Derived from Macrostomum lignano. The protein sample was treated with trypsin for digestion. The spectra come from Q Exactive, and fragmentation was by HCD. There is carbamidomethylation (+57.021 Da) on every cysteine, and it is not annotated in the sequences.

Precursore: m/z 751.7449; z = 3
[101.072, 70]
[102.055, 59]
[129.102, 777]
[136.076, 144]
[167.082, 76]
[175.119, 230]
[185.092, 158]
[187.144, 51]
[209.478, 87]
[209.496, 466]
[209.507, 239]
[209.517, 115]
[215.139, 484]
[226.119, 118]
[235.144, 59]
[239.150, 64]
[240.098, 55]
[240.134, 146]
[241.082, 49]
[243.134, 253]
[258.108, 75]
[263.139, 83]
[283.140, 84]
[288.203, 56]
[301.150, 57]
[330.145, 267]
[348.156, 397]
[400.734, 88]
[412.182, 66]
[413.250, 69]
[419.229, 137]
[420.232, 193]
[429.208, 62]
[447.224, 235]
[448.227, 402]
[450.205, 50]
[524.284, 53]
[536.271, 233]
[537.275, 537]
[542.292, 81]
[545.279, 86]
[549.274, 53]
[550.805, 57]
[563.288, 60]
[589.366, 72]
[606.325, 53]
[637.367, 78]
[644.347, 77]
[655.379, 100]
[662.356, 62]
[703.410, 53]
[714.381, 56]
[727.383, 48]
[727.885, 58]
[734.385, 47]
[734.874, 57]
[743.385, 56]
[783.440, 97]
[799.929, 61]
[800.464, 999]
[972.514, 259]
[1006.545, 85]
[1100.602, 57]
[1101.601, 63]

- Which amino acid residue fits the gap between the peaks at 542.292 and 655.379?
  The peaks are 113.087 apart, matching leucine or isoleucine (L/I) with residue mass 113.084.

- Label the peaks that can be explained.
    175.119 y1
  288.203 y2
  589.366 y5
  703.410 y6
  800.464 y7
  400.734 y7^2
  972.514 y9
  1100.602 y10
  550.805 y10^2
  743.385 y13^2
  799.929 y14^2
  243.134 b2
  542.292 b5
  655.379 b6
  727.383 b13^2
  783.440 y7-17
  606.325 y11-17^2
  734.385 y13-18^2
  734.874 y13-17^2
  524.284 b5-18
  263.139 b5-17^2
  637.367 b6-18
  215.139 a2
  301.150 KGD internal
  413.250 GNKL internal
  429.208 EGNK internal
  101.072 imm(Q)
  102.055 imm(E)
  727.885 b13^2 iso1
  1101.601 y10 iso1

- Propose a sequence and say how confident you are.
    LEGNKLIQEQKGDPNSTIIR | 99%

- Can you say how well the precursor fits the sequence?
  Compared with the calculated m/z (751.7448), the error amounts to +0.2 ppm.

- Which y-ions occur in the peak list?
  y1, y2, y5, y6, y7, y9, y10, y13 and y14.